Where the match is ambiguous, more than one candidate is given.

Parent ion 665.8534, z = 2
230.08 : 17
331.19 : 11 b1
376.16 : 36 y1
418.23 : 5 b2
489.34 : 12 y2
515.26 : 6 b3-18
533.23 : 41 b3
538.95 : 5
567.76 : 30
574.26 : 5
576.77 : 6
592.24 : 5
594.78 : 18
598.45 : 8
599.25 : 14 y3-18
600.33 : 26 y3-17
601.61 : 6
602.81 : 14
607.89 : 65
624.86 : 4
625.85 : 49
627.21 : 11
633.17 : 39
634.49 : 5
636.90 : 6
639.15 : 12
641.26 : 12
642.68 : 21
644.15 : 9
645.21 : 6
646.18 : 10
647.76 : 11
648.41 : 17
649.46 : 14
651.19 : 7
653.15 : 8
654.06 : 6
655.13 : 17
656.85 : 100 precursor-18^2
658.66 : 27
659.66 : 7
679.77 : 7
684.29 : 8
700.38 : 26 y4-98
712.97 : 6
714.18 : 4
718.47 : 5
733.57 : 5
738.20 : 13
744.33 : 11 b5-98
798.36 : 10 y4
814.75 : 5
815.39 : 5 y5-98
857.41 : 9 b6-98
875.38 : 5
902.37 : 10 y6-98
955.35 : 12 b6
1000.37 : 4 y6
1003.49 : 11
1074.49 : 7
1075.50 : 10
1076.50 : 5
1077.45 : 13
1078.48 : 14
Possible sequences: {"(tmt)-TSDT(ph)QIK(tmt)": 0.98}
Elemental formula: C48[13C]8H98N11[15N]2O21P
Error: -1.8 ppm
Matched intensity: 36%
Source protein: Intermembrane lipid transfer protein VPS13D (VPS13D, Q5THJ4)
Residues: 908-914
Protein's organism: Homo sapiens
Precursor neutral mass: 1329.692 Da
Residues the ladder does not order: T4-Q5

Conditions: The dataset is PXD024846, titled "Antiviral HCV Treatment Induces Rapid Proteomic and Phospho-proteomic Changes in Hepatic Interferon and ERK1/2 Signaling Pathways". The sample comes from Homo sapiens. Sample details: material: liver biopsy; clinical group: chronic hepatitis C virus infection; treatment: before and after direct-acting antiviral therapy mixed in TMT plex. Instrument | Orbitrap Fusion. The fragment scans are low resolution (about ±0.5 m/z).